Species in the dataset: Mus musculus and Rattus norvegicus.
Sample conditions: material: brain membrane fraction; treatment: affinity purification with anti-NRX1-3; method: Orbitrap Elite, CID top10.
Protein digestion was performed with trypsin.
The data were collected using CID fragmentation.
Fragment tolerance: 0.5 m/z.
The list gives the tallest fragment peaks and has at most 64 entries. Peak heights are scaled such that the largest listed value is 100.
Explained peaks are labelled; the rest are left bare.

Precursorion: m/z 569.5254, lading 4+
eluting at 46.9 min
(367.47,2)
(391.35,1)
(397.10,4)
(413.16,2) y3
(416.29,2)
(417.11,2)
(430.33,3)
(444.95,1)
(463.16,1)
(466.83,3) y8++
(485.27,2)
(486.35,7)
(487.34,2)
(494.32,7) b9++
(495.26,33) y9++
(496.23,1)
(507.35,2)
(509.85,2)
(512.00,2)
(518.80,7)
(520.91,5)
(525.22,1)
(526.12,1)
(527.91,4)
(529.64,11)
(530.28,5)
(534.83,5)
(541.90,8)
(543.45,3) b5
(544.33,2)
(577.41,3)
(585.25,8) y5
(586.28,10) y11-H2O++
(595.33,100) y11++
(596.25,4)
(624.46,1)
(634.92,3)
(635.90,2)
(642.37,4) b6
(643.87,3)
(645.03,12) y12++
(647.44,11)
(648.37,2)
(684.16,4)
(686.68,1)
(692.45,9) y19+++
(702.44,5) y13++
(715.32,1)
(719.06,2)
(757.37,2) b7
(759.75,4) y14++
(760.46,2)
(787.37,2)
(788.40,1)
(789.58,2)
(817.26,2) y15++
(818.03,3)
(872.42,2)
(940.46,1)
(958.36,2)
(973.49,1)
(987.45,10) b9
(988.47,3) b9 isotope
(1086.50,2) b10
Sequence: SLKLTVDDDVAEGTM[+15.9949]VGDHTR
Reliability: almost certain, 99%
Competing matches: none in contention
Mods: oxidation on M15
Formula: C93H155N27O37S
Calculated monoisotopic mass: 2274.0798 Da
Explained intensity: 62%
Neutral mass: 2274.072 Da
Residues the ladder does not order: S1-L2, K3-T5, A11-E12, T14-V16, G17-D18, H19-R21